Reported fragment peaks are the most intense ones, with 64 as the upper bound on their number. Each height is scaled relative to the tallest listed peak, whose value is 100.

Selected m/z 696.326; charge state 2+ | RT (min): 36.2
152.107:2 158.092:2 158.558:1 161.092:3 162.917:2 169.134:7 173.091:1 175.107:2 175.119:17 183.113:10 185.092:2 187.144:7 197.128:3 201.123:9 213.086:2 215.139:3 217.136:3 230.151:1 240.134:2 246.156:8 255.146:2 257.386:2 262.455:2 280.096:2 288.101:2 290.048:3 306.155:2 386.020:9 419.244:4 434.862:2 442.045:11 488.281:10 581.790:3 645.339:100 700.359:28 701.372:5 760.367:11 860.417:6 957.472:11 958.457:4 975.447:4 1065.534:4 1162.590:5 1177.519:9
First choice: LTSDNTDPEIMR
Est. probability: 0.99
Mods: none | Formula: C56H94N16O23S | Matched intensity: 51% | Cleavages seen: 7 of 11 | Observed mass: 1390.637 Da | Stretches of unproven order: L1-T2, S3-D4, N5-T6, P8-E9
Peaks accounted for: 175.119 (y_1), 306.155 (y_2), 419.244 (y_3), 645.339 (y_5), 760.367 (y_6), 975.447 (y_8), 1177.519 (y_10), 215.139 (b_2), 158.092 (y_1-NH3), 197.128 (b_2-H2O), 187.144 (a_2), 185.092 (internal-DP-CO), 213.086 (internal-DP)

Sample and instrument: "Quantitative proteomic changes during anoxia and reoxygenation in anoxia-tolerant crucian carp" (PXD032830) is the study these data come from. Recorded for this sample: organism: Carassius carassius. Proteins were digested with trypsin. Instrument for these spectra: Q Exactive.